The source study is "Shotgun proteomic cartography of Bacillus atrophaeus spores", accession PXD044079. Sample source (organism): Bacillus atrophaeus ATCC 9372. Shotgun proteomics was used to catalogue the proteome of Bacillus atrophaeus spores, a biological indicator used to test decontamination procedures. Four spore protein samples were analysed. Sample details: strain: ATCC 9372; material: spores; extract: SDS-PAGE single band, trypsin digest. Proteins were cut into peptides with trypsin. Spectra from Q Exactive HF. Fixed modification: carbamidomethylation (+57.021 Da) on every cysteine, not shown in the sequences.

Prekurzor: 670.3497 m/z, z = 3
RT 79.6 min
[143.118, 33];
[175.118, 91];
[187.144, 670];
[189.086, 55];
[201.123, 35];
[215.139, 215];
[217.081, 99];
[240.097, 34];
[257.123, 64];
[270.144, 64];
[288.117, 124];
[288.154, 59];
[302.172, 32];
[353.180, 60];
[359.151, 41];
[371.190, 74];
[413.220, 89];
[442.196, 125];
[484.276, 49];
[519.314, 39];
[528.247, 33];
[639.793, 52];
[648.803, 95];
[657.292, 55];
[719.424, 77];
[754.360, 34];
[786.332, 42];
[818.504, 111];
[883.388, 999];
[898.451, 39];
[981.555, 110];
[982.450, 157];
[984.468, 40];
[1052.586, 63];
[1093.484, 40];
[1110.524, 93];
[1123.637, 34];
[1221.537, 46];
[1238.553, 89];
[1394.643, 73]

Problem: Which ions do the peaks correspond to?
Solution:
883.388,y7
187.144,a2
215.139,b2
982.450,y8
442.196,y7(2+)
217.081,internal DT
1110.524,y9
175.118,y1
1238.553,y10
413.220,y3
371.190,b4-H2O
1394.643,y12
257.123,internal QQ
270.144,internal LSS-H2O
288.154,internal LSS
657.292,y5
189.086,internal DT-CO
484.276,b5-H2O
1221.537,y10-NH3
786.332,y6
1093.484,y9-NH3
201.123,internal LS
754.360,y13(2+)
528.247,y4
302.172,b3

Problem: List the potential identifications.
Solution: TLSSIIGVQQVPEEDTHR
Certainty: high, 99%
Other candidates: none close

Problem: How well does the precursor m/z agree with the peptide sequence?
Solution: The error is +2.4 ppm, given a calculated m/z of 670.3481.

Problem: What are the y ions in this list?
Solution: y1, y3, y4, y5, y6, y7, y8, y9, y10, y12 and y13.